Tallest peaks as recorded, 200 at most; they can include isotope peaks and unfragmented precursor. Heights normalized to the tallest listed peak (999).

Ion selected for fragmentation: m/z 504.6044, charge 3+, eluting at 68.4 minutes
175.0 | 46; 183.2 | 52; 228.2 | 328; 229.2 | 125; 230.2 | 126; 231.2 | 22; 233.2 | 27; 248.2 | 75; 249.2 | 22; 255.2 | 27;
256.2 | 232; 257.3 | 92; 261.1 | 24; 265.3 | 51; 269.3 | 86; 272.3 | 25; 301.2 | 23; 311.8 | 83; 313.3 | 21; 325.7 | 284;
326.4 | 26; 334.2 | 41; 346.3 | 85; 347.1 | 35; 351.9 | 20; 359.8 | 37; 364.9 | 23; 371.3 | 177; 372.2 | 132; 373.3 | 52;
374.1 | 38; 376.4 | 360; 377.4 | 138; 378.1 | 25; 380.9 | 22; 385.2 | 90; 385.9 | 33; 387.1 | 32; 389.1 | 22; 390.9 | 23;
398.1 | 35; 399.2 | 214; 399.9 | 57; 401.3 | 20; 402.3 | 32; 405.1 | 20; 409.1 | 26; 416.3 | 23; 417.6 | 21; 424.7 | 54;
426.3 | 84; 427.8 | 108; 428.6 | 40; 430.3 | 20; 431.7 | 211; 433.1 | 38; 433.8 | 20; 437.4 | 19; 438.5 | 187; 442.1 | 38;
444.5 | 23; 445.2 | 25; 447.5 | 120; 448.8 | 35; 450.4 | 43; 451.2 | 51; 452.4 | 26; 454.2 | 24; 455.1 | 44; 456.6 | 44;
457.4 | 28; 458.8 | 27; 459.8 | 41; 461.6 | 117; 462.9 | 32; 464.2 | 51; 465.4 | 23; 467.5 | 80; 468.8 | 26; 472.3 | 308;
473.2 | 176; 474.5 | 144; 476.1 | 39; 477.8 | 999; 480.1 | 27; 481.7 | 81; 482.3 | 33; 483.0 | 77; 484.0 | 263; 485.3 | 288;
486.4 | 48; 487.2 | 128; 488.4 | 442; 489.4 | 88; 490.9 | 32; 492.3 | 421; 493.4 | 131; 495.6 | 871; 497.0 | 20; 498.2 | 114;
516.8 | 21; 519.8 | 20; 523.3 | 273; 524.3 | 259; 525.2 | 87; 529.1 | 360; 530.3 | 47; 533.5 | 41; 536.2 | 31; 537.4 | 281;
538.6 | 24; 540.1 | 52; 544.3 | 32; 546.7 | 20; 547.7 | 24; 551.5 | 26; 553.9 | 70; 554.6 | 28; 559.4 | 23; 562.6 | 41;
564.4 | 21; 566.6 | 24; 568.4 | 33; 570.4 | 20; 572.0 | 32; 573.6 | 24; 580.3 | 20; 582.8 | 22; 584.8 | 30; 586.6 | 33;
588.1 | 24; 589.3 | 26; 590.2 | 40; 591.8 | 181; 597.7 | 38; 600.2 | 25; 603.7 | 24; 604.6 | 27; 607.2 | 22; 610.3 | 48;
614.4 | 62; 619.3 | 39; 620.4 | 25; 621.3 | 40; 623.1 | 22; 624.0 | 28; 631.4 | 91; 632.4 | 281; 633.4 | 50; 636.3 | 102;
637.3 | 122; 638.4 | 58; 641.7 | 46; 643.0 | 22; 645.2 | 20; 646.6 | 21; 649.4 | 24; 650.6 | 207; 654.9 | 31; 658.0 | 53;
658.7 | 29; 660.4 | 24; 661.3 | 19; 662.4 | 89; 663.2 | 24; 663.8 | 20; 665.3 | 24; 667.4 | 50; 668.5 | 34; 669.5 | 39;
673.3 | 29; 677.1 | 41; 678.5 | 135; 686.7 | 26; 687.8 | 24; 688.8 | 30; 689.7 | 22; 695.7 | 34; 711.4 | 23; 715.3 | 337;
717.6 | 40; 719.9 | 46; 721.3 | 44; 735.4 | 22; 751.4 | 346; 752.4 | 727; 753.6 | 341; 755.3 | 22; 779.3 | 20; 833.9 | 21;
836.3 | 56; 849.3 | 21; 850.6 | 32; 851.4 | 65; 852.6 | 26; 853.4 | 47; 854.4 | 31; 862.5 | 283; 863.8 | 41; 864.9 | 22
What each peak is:
b3++	269.3
b6++	427.8
y7++	431.7
b2+	438.5
y8++	488.4
b7++	492.3
y4+	529.1
y4+ M+1	530.3
b3+	537.4
b4-H2O+	632.4
b4-H2O+ M+1	633.4
b4+	650.6
y6+	715.3
y7+	862.5
ID: (+229.16)-AHVLFGEPC(+57.02)PR
Conf.: near certain
Lower-ranked matches: n/a
Formula: C65[13C]4H107N18[15N]O17S; Error: -0.3 ppm; Cleavages seen: 6 of 10; Taxon: Paratrimastix pyriformis; Observed mass: 1510.791 Da; Order taken from the database: A1-H2, P8-R11

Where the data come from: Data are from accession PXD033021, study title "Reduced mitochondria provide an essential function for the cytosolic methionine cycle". Species: Paratrimastix pyriformis. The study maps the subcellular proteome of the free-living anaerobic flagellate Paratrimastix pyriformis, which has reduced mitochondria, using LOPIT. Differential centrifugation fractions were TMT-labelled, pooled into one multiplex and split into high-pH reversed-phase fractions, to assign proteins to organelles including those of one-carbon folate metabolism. Recorded for this sample: material: cells; tmt channels: differential centrifugation subcellular fractions (LOPIT). Protein cleavage by trypsin. The peptide ions were fragmented by CID; the mass spectrometer was Orbitrap Fusion. Expect fragment mass errors of up to 0.5 m/z.